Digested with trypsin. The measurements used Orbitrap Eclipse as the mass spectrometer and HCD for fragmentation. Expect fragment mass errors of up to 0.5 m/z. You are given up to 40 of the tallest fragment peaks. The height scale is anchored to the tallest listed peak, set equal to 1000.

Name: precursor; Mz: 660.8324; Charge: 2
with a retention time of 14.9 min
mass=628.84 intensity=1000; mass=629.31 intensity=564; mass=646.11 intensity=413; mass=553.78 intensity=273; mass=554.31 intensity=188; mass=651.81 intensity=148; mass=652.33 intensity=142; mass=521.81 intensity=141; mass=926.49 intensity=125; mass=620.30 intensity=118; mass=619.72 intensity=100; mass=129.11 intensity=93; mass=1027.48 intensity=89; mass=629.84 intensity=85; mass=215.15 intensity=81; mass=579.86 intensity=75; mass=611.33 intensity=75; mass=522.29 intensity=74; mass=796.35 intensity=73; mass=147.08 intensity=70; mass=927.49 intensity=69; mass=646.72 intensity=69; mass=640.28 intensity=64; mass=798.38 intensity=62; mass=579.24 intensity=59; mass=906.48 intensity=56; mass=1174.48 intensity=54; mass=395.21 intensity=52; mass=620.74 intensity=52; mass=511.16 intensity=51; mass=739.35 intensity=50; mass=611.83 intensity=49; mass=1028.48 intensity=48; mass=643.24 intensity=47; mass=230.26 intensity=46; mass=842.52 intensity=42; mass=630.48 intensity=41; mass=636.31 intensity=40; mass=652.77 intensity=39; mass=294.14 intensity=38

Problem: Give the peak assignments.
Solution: 129.11: y1-H2O | 147.08: y1 | 215.15: b2 | 294.14: y2 | 395.21: y3 | 511.16: b5-H2O | 553.78: y9 2+ | 611.33: y10 2+ | 636.31: y5 | 651.81: parent-H2O 2+ | 798.38: b7 | 906.48: y7 | 926.49: b8 | 927.49: b8 13C | 1027.48: b9 | 1028.48: b9 13C | 1174.48: b10

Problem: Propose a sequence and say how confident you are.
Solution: VDAENRLQTM[+15.9949]K (high, 99%)

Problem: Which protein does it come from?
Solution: Prelamin-A/C (LMNA, P02545), residues 191 to 201.

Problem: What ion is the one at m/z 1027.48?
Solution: The peak at m/z 1027.48 is b9: the first 9 residues (VDAENRLQT), charge 1+.

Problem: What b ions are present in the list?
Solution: b2, b7, b8, b9 and b10.